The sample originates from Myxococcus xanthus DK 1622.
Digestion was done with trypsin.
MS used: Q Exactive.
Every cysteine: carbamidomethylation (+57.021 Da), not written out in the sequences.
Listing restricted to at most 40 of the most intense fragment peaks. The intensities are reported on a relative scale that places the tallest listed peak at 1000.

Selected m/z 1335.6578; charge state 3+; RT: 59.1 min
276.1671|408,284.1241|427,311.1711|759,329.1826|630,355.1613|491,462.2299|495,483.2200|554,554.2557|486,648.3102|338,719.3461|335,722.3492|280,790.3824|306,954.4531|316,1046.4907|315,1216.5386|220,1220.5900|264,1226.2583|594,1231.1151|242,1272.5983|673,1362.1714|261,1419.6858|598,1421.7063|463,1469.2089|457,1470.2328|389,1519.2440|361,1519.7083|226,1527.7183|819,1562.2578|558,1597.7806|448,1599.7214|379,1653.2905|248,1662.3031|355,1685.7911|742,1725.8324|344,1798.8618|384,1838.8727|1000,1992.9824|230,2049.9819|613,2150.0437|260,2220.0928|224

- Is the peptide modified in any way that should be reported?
  No, nothing to report.

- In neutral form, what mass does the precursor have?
  4003.952 Da, obtained as 3 × (m/z − 1.00728).

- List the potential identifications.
  NTLPEGAQASVVDFDLQAVGGHLSAGPTPENAAAAWGETR
P(correct): 0.90

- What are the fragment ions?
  [(1838.8727, "y37²⁺"), (1527.7183, "y15"), (311.1711, "b3-H2O"), (1685.7911, "y17"), (1272.5983, "y12"), (329.1826, "b3"), (2049.9819, "y21"), (1419.6858, "y28²⁺"), (1226.2583, "y37³⁺"), (1562.2578, "y31²⁺"), (483.2200, "int(PEGAQ)"), (462.2299, "y4"), (355.1613, "int(PEGA)"), (554.2557, "int(PEGAQA)"), (1469.2089, "y29²⁺"), (1597.7806, "y32²⁺"), (284.1241, "int(PEG)"), (276.1671, "y2"), (1798.8618, "y18"), (1725.8324, "y35²⁺"), (648.3102, "y5"), (719.3461, "y6"), (1046.4907, "y10"), (790.3824, "y7"), (1362.1714, "y27²⁺"), (1653.2905, "y33-NH3²⁺"), (1231.1151, "y25²⁺"), (2220.0928, "y23")]